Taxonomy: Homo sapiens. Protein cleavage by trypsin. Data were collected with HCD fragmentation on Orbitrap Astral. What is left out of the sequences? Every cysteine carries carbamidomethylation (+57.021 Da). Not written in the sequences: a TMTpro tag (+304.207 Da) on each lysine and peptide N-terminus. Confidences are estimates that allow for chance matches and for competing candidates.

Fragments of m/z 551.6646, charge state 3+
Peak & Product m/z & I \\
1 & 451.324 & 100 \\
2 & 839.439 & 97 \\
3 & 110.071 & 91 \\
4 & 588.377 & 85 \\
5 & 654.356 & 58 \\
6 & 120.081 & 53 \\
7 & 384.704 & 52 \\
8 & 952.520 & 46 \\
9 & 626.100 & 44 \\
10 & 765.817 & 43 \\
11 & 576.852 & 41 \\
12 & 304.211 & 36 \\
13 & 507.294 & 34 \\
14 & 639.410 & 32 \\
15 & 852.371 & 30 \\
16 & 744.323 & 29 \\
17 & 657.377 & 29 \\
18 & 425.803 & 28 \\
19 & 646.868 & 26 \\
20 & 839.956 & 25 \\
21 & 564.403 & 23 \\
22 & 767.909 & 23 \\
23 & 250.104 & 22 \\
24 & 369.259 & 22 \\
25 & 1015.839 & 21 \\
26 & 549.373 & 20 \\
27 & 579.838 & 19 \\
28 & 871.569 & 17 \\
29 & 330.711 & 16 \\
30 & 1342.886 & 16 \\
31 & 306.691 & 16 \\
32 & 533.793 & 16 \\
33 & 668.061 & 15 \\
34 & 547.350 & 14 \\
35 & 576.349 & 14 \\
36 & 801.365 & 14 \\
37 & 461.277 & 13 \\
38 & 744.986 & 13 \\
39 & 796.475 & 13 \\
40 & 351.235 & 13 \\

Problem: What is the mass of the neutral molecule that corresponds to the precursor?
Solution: 1651.972 Da. Working: subtract the proton mass 1.00728 from the m/z, then multiply by 3.

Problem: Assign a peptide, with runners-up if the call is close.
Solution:
1. MAFNALIHK | 0.99

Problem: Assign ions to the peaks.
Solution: 110.071 = Imm-H, 120.081 = Imm-F, 351.235 = y3^2+, 451.324 = y1, 507.294 = b2, 588.377 = y2, 654.356 = b3, 839.439 = b5, 952.520 = b6

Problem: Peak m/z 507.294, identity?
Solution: The ion b2 gives the peak at m/z 507.294; it corresponds to the first 2 residues (MA), charge 1+.

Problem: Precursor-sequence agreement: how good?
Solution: The deviation from the calculated m/z of 551.6649 is -0.6 ppm.